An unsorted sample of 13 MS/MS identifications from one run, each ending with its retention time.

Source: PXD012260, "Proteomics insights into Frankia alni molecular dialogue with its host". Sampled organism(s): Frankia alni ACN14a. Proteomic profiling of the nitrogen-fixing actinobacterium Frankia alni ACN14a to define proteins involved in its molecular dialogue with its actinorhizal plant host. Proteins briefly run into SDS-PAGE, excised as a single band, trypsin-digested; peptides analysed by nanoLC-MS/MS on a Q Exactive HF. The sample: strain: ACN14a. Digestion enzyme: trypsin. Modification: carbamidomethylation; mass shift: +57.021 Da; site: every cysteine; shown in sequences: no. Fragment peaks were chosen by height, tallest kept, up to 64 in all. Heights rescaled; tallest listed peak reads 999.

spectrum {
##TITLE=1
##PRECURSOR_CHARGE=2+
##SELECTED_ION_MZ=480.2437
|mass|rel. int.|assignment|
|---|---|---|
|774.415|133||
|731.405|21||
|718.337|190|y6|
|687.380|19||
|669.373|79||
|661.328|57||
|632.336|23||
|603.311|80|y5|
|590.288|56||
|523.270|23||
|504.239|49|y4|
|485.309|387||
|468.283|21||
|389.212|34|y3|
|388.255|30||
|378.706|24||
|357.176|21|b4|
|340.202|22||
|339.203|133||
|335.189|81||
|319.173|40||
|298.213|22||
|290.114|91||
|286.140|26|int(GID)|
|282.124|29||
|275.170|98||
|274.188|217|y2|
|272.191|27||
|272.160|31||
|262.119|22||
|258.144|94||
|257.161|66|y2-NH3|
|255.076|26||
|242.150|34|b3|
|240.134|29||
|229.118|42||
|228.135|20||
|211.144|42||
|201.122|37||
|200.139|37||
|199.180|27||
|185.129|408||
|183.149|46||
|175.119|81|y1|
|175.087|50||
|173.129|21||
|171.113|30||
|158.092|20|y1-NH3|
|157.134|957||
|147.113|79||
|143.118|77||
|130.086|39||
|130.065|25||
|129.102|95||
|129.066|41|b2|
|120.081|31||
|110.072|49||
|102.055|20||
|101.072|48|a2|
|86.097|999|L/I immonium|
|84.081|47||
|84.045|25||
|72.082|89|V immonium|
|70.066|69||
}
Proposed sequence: AGIDVDDVR - confident, 99%
Another precursor seems to contribute: AILAGVDGSR (2+), giving b2 = 185.129; b3 = 298.213; y3 = 319.173; y6 = 590.288; y7 = 661.328; y8 = 774.415
tR = 31.0 min

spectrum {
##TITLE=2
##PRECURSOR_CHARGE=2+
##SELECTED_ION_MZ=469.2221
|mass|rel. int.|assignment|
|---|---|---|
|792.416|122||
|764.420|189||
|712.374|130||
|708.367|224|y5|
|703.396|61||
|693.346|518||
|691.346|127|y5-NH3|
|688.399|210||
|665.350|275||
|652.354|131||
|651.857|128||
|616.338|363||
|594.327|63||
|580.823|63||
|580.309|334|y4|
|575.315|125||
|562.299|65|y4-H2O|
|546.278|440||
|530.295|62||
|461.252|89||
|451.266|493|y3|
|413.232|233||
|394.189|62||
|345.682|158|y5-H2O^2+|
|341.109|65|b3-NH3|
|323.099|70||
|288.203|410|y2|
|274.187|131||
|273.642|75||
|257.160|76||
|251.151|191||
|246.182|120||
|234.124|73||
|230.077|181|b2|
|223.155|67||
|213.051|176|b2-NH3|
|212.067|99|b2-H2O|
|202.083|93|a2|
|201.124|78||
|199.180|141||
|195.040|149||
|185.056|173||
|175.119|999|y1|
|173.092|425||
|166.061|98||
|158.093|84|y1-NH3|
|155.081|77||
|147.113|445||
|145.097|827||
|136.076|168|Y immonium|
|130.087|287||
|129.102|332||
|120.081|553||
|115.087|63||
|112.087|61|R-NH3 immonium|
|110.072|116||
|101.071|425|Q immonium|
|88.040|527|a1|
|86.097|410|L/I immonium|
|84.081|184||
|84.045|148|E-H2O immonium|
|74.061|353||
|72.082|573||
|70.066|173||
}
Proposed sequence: DNQEYLR - confident, 99%
tR = 22.4 min

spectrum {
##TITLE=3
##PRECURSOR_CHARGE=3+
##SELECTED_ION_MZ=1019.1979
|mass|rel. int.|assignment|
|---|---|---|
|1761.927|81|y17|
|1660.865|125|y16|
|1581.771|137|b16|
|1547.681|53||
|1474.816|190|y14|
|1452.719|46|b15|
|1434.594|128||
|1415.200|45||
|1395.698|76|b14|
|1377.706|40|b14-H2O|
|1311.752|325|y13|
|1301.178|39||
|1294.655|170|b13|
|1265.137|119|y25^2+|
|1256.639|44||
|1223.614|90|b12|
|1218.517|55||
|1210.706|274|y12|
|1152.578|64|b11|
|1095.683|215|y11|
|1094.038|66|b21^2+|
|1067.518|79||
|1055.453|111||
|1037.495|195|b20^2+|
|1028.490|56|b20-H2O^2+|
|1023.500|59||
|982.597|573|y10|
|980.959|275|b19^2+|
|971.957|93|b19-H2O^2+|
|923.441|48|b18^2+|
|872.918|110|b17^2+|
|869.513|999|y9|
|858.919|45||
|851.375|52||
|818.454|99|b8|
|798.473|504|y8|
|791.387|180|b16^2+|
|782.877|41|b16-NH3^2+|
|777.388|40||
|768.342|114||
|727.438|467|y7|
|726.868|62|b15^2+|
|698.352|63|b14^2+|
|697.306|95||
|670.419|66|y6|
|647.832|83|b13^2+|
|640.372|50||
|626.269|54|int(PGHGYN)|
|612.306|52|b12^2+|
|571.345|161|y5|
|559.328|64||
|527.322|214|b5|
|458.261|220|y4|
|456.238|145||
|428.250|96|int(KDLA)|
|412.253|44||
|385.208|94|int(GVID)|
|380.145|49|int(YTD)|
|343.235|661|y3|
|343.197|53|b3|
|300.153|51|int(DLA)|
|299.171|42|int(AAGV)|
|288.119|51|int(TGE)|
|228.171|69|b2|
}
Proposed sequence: VKDLAPGHGYNAATGEYTDLIAAGVIDPVK - confident, 99%
tR = 52.1 min

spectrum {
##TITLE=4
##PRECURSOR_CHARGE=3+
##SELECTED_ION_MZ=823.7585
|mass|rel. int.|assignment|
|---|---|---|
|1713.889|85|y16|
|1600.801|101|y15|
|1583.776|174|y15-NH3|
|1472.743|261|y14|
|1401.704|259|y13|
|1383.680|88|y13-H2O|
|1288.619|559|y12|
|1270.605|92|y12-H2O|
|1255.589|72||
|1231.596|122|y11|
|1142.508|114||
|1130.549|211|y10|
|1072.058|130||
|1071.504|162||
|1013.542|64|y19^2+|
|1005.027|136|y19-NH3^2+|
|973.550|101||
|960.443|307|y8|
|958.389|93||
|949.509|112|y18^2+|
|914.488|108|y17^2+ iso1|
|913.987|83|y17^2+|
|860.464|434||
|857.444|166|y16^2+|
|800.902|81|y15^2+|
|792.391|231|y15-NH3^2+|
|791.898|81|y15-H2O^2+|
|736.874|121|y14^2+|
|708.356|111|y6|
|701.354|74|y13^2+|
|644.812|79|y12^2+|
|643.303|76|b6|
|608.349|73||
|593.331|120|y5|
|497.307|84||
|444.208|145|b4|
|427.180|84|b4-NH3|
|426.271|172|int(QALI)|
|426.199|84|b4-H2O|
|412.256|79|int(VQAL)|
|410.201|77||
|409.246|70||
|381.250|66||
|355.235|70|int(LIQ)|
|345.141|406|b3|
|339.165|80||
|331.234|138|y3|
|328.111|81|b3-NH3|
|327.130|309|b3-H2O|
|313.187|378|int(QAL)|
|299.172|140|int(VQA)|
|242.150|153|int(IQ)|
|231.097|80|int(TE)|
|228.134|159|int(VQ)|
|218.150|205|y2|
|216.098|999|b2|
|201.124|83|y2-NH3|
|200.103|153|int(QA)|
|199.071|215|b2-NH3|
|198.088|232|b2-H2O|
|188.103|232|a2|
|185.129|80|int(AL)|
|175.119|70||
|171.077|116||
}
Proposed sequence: NTEVQALIQALGTGIHDDFDIAK - confident, 99%
tR = 60.0 min

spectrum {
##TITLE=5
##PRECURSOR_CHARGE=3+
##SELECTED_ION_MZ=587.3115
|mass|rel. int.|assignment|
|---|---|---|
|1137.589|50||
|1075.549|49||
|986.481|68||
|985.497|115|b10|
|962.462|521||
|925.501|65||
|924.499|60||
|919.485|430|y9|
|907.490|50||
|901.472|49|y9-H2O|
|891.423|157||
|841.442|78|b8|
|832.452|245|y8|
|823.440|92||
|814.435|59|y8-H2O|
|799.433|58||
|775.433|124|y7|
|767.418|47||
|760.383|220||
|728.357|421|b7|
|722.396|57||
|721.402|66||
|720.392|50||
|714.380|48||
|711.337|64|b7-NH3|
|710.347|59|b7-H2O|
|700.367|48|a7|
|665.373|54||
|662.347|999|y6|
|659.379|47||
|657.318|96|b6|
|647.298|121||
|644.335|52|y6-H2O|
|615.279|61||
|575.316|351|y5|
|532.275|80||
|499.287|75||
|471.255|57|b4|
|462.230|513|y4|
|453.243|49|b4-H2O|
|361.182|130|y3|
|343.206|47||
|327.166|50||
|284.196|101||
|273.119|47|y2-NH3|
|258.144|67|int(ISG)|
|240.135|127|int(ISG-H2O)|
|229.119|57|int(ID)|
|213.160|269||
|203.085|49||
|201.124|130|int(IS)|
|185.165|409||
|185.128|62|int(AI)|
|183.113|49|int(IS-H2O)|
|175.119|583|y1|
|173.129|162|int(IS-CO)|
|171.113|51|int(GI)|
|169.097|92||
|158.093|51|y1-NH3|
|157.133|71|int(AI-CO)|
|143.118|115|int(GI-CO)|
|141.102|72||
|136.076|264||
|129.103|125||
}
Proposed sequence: DNKIDAAISGISITADR - confident, 99%
Another precursor seems to contribute: VLAMLDEVER (2+), giving b2 = 213.160; b3 = 284.196; y4 = 532.275; y5 = 647.298; y6 = 760.383; y7 = 891.423; y8 = 962.462; y9 = 1075.549
tR = 49.0 min

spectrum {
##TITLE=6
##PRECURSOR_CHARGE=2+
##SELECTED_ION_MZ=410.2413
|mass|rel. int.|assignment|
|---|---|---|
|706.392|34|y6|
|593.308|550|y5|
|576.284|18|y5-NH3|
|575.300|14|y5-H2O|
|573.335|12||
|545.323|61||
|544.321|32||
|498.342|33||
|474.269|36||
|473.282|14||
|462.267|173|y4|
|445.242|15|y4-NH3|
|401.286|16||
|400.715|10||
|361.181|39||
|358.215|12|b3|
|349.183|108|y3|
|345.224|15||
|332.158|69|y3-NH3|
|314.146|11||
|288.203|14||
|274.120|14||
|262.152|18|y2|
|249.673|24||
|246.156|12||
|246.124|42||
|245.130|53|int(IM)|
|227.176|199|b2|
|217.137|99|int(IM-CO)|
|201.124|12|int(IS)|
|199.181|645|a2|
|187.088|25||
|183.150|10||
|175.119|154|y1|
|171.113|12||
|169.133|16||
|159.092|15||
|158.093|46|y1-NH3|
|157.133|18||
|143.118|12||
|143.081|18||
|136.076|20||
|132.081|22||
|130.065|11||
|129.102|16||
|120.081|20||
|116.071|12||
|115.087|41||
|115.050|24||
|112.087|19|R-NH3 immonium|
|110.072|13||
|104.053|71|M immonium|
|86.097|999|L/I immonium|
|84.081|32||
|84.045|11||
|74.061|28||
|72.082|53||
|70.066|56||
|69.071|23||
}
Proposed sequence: IIMISSR - confident, 99%
tR = 32.6 min

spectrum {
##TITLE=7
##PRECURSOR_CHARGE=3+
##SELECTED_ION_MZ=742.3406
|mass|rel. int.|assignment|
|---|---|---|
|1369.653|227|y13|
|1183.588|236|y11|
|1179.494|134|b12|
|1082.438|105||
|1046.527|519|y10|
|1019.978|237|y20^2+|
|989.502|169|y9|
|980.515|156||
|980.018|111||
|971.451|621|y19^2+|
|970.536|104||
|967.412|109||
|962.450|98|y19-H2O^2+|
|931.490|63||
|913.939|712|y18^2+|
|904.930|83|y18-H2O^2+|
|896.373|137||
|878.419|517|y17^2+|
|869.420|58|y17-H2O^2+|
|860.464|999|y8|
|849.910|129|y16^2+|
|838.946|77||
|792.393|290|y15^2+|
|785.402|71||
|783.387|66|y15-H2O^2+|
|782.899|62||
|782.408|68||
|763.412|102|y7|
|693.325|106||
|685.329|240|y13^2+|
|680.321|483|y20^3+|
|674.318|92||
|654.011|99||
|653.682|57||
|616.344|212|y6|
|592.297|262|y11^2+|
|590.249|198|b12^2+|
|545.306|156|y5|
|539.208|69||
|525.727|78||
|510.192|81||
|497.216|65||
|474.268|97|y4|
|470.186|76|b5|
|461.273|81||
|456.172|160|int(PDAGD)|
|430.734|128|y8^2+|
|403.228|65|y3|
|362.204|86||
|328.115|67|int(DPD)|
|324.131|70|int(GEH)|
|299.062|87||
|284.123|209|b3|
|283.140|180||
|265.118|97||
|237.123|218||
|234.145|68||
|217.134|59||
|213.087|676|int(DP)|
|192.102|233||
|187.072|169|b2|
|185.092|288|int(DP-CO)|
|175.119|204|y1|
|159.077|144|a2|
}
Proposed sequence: ADPDAGDTIGEHGEPFAAAVER - confident, 99%
tR = 41.2 min

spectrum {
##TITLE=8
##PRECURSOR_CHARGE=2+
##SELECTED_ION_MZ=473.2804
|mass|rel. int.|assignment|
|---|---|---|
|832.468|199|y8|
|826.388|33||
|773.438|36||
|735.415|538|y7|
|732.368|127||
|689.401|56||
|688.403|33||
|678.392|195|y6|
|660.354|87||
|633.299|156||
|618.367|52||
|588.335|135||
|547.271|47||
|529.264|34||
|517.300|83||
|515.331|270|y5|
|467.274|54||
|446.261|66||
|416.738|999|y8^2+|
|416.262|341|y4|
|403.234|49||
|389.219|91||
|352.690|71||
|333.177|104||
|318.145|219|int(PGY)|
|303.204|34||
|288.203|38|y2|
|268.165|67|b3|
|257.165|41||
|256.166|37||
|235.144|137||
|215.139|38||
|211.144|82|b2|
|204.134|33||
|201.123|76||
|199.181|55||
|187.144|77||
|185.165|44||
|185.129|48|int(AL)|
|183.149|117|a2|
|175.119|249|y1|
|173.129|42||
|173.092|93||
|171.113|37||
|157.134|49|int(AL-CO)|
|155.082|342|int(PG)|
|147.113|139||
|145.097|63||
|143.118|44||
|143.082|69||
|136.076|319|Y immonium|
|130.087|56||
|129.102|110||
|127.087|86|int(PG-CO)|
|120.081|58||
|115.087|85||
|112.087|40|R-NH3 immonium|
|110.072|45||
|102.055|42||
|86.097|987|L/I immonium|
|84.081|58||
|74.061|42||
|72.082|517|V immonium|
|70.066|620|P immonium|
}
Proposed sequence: IPGYVGALR - confident, 99%
Another precursor seems to contribute: ATLLEDVGK (2+), giving y1 = 147.113; b2 = 173.092; y2 = 204.134; y3 = 303.204; y5 = 547.271; y6 = 660.354; y7 = 773.438
tR = 37.8 min

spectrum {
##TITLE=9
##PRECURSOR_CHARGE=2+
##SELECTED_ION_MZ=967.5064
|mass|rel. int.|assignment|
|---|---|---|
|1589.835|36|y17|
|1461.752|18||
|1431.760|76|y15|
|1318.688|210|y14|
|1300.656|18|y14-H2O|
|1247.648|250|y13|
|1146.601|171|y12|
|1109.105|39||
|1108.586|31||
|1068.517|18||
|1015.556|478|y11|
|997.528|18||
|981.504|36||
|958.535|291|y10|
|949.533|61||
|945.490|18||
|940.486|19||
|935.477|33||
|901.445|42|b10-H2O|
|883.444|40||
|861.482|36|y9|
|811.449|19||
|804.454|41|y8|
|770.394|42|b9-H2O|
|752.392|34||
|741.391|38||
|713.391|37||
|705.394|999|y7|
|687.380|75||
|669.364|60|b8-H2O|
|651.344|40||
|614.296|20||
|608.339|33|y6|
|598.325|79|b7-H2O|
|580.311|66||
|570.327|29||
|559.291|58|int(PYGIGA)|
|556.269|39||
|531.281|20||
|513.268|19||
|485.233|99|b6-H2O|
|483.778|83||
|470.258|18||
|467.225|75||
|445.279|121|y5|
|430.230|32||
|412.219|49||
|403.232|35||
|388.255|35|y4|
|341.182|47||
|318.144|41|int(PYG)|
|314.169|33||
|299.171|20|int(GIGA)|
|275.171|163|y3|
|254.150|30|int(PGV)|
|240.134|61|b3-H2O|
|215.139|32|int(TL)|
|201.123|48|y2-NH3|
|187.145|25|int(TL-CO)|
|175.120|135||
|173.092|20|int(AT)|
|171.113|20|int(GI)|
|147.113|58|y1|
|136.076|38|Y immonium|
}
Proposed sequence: GSLSGTLATMGPGVPYGIGAK - confident, 99%
tR = 53.6 min

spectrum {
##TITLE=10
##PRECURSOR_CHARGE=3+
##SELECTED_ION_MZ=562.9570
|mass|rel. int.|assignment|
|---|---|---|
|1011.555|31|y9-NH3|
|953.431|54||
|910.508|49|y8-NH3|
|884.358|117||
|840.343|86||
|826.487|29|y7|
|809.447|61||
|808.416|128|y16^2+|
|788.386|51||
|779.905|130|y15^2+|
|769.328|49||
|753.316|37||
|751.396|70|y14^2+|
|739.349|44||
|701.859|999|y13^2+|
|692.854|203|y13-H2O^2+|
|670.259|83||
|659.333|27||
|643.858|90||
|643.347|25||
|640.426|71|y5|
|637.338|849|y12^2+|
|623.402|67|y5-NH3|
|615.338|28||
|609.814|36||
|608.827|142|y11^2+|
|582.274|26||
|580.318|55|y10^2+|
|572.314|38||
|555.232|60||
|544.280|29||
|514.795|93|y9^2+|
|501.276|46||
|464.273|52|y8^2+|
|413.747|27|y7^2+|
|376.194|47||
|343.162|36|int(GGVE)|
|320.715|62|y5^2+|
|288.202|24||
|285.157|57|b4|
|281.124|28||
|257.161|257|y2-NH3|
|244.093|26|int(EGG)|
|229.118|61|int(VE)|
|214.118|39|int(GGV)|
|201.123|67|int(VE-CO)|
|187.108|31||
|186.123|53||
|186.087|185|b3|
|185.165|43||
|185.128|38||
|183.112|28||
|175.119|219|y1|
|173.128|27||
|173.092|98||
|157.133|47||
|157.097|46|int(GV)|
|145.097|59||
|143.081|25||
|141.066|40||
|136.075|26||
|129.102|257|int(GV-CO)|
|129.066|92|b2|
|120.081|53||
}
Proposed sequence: AGGVEGGMTTGEPLRVR - confident, 99%
Another precursor seems to contribute: GAIDVDGYCR (2+), giving y4 = 555.232; y5 = 670.259; y6 = 769.328; y7 = 884.358
tR = 31.2 min

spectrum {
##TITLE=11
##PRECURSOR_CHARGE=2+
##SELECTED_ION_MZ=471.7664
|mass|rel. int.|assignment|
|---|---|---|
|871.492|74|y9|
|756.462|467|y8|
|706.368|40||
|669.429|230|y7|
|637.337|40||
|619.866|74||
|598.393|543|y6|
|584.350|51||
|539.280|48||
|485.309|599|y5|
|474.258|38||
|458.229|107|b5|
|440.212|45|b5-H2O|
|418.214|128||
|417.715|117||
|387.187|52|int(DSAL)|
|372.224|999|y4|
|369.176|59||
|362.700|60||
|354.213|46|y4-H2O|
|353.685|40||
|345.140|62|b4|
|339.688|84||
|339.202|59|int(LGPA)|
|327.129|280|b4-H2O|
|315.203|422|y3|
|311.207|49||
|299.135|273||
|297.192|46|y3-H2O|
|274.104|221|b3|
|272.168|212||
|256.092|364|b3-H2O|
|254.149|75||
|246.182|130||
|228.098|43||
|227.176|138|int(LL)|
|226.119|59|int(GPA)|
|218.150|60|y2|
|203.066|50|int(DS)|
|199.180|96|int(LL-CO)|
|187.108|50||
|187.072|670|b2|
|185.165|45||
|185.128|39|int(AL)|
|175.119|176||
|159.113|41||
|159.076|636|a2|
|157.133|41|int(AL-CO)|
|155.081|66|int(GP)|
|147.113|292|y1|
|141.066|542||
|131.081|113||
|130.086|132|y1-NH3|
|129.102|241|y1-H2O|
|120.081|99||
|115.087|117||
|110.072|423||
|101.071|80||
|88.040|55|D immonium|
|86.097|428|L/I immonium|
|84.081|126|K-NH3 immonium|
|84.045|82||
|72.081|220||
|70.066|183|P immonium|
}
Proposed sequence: ADSALLGPAK - confident, 99%
tR = 27.3 min

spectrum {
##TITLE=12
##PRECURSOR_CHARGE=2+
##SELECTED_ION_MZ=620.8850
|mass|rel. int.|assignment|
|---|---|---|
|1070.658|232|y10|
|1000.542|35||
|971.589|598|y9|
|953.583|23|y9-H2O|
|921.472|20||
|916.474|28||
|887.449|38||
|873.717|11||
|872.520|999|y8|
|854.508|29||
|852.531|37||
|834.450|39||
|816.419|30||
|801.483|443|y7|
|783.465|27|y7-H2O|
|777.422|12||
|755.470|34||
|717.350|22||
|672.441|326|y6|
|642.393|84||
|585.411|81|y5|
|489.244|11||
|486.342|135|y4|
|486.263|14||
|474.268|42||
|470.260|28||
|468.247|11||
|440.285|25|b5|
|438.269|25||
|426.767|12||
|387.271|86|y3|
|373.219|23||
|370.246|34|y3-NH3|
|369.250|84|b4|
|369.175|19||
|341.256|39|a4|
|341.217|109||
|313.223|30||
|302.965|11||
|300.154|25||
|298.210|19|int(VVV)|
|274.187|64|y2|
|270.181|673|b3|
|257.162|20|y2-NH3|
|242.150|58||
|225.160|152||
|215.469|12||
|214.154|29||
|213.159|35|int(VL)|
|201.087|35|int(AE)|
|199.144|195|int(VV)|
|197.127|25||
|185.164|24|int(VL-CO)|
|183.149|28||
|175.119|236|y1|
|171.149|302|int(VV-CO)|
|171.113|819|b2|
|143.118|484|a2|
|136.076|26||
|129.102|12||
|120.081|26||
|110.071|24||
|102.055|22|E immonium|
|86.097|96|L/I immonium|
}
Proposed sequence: AVVVAESVVLVR - confident, 99%
Another precursor seems to contribute: LEGHADGVETPLGVLPTR (3+), giving b3 = 300.154; y3 = 373.219; y6 = 642.393; y8 = 852.531
tR = 48.8 min

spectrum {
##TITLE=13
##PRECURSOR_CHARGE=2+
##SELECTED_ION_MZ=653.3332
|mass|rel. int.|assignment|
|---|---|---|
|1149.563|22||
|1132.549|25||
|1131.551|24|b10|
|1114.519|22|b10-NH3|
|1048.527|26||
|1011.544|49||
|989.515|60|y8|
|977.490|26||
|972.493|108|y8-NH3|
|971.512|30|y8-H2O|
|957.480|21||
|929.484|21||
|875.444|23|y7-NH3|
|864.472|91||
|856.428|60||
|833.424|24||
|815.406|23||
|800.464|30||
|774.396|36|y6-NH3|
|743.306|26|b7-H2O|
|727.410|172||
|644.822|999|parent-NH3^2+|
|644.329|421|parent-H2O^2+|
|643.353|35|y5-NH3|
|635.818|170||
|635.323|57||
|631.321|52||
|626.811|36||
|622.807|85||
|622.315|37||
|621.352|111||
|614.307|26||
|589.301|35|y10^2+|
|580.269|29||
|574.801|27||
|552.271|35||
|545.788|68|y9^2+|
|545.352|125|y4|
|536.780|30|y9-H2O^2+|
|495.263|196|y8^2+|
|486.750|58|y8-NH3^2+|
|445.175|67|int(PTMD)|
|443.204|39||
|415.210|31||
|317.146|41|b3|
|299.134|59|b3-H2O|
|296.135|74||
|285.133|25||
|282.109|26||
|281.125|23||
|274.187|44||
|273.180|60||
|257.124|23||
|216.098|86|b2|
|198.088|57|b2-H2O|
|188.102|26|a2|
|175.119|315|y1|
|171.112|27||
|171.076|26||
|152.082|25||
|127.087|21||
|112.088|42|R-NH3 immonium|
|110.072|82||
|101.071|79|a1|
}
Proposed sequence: QSTPTMDLTRR - confident, 99%
Another precursor seems to contribute: GTHFHPGELVGR (2+), giving b3 = 296.135; b4 = 443.204; y7 = 727.410; y8 = 864.472; y9 = 1011.544; b11 = 1132.549
tR = 24.1 min